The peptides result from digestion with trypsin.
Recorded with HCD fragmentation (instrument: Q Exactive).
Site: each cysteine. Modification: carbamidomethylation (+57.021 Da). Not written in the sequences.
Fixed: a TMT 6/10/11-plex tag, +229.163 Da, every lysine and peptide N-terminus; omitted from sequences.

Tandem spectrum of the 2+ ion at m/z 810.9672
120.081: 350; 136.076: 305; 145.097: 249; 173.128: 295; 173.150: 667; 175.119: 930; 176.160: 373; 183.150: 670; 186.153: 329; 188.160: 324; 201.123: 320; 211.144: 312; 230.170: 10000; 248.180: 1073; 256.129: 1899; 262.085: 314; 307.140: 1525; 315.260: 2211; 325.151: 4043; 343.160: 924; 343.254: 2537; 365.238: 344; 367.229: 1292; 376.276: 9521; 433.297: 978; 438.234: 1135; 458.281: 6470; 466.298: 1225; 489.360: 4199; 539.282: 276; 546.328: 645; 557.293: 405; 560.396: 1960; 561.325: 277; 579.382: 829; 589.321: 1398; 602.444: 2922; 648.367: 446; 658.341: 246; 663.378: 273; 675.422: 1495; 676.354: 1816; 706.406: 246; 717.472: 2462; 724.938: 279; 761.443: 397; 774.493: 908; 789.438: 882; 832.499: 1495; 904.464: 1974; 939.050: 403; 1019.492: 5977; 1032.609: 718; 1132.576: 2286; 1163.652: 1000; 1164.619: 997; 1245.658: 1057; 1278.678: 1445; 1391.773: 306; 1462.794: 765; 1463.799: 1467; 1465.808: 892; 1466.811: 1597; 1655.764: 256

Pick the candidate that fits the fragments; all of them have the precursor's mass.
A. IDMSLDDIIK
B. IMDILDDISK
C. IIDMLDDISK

Choose A, IDMSLDDIIK. The number of matched b and y ions is 17 for A, 6 for B and 4 for C.

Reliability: confident
Marked peaks: int SL-CO = 173.128, int SL = 201.123, whole tag = 230.170, a1 = 315.260, b1 = 343.254, y1 = 376.276, b2 = 458.281, y2 = 489.360, a3 = 561.325, b3 = 589.321, y3 = 602.444, b4-H2O = 658.341, b4 = 676.354, y4 = 717.472, a5 = 761.443, b5 = 789.438, y5 = 832.499, b6 = 904.464, b7 = 1019.492, y7 = 1032.609, b8 = 1132.576, y8 = 1163.652, b9 = 1245.658, y9 = 1278.678